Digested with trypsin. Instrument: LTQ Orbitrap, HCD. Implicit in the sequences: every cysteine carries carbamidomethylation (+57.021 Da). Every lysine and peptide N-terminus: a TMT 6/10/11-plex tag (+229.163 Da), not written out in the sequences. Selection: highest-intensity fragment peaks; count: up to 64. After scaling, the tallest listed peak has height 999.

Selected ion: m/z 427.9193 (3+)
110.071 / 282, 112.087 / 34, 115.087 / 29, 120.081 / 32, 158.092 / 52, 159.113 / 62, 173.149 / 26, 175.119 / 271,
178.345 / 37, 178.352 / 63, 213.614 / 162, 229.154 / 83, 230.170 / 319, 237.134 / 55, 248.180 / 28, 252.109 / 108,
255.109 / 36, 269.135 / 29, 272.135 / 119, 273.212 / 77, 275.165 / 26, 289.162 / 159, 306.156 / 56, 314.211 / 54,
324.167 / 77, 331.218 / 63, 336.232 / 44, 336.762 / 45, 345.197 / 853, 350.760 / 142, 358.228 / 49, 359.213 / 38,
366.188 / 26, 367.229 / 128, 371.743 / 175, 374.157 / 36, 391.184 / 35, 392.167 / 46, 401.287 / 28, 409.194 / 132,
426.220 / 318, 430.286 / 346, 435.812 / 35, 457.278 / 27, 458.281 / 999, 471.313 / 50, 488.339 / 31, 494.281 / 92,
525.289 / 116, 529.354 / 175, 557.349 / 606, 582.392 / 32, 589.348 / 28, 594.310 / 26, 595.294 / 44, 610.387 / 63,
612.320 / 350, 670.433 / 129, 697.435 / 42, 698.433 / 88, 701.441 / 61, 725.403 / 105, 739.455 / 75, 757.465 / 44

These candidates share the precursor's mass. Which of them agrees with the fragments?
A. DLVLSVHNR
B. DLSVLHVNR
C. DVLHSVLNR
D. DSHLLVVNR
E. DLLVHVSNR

A (DLVLSVHNR). b and y ions matched in the spectrum: 12 for A, 6 for B, 5 for C, 3 for D and 6 for E.

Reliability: 0.99
Interpreted peaks: 175.119 y1, 289.162 y2, 426.220 y3, 213.614 y3 2+, 525.289 y4, 612.320 y5, 725.403 y6, 345.197 b1, 458.281 b2, 557.349 b3, 670.433 b4, 757.465 b5, 158.092 y1-NH3, 272.135 y2-NH3, 409.194 y3-NH3, 594.310 y5-H2O, 595.294 y5-NH3, 739.455 b5-H2O, 430.286 a2, 529.354 a3, 237.134 internal-VH, 252.109 internal-HN, 306.156 internal-SVH-H2O, 324.167 internal-SVH, 110.071 immonium H, 112.087 immonium R-NH3, 230.170 whole tag